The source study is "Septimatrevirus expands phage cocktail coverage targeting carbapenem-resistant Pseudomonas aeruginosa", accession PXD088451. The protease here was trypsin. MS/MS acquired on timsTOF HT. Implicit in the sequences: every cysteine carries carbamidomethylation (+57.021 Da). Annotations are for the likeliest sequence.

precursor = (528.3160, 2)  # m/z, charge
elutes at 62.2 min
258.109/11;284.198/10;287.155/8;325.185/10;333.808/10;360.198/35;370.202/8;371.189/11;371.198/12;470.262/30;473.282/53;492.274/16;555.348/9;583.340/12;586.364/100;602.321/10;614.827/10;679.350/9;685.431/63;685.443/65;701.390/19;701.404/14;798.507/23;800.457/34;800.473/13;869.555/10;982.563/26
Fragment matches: 586.36 -> y_6, 685.43 -> y_7, 473.28 -> y_5, 360.20 -> y_4, 470.26 -> b_5, 798.51 -> y_8, 583.34 -> b_6, 258.11 -> b_3, 371.19 -> b_4, 284.20 -> internal-AIV, 869.56 -> y_9, 555.35 -> a_6
Rank 1: ADAIVILGAGR, 0.99
Elemental formula: C46H82N14O14; Theoretical neutral mass: 1054.6135 Da; Precursor error: +3.7 ppm; Bonds covered: 6 of 10; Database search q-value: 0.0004; Measured neutral mass: 1054.617 Da; Residues the ladder does not order: A1-D2, G8-R11